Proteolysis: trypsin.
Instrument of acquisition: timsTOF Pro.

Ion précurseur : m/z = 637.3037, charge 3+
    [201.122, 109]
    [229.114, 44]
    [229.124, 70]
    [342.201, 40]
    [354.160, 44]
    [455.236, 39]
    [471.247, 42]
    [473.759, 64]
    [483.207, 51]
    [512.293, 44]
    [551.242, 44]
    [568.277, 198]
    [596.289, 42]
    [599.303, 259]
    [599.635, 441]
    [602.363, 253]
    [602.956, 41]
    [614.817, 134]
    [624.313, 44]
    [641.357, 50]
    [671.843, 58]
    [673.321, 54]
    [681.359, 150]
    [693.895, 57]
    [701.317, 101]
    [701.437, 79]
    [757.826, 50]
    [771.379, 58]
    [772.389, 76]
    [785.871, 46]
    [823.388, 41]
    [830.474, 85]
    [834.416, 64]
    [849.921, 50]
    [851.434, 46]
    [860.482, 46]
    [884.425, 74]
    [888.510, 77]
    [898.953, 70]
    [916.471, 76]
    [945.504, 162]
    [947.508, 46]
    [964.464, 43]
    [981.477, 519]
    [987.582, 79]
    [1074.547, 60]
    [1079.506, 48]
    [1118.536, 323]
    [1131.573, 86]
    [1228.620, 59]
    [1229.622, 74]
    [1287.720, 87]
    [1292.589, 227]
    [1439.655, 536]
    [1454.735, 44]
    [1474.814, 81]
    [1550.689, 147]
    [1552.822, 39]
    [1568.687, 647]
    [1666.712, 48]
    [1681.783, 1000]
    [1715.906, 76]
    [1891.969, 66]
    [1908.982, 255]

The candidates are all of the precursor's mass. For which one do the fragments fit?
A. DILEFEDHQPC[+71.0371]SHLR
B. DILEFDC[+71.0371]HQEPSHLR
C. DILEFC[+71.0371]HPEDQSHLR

Pick C, DILEFC[+71.0371]HPEDQSHLR.

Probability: 99%
Interpreted peaks: 201.122 = a2, 229.114 = b2, 342.201 = b3, 471.247 = b4, 512.293 = y4, 884.425 = y7, 964.464 = y8-NH3, 981.477 = y8, 1118.536 = y9, 1292.589 = y10, 1439.655 = y11, 1550.689 = y12-H2O, 1568.687 = y12, 1681.783 = y13